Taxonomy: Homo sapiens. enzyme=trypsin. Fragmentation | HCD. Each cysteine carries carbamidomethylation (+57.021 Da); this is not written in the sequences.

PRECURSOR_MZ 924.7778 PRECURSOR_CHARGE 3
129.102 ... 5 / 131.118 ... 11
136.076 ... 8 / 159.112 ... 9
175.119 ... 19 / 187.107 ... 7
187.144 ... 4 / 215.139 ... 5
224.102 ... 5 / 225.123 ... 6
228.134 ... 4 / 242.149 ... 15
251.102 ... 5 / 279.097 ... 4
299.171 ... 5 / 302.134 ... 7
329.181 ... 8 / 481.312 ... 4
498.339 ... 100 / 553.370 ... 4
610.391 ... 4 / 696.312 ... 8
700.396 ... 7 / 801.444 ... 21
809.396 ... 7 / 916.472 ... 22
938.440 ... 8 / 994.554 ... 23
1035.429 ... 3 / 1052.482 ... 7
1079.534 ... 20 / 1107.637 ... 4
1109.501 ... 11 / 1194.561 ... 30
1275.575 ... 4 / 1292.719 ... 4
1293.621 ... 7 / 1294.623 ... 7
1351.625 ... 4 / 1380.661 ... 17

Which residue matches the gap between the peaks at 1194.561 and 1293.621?
With a residue mass of 99.068, valine (V) matches the gap of 99.060.

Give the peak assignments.
- Y immonium, 136.08
- internal SV-CO, 159.11
- y(1), 175.12
- internal SV, 187.11
- b(2)-NH3, 225.12
- b(2), 242.15
- internal DY-CO, 251.10
- internal DY, 279.10
- b(3), 299.17
- internal SVD, 302.13
- y(4)-NH3, 481.31
- y(4), 498.34
- b(6), 696.31
- y(6), 700.40
- y(7), 801.44
- b(7), 809.40
- y(8), 916.47
- b(8), 938.44
- b(9), 1052.48
- y(9), 1079.53
- b(10), 1109.50
- y(10), 1194.56
- b(12)-H2O, 1275.58
- y(11), 1293.62
- y(11) iso1, 1294.62
- y(12), 1380.66

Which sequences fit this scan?
IQGMEHLENGPSVSVDYN[Deamidated]TSDPLIR (high, 99%)

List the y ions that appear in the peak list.
y1, y4, y6, y7, y8, y9, y10, y11 and y12.

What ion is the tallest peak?
That's y(4) at m/z 498.339, in other words the last 4 residues (PLIR), charge 1+.

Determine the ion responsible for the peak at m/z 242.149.
At m/z 242.149: b(2), corresponding to the first 2 residues (IQ), charge 1+.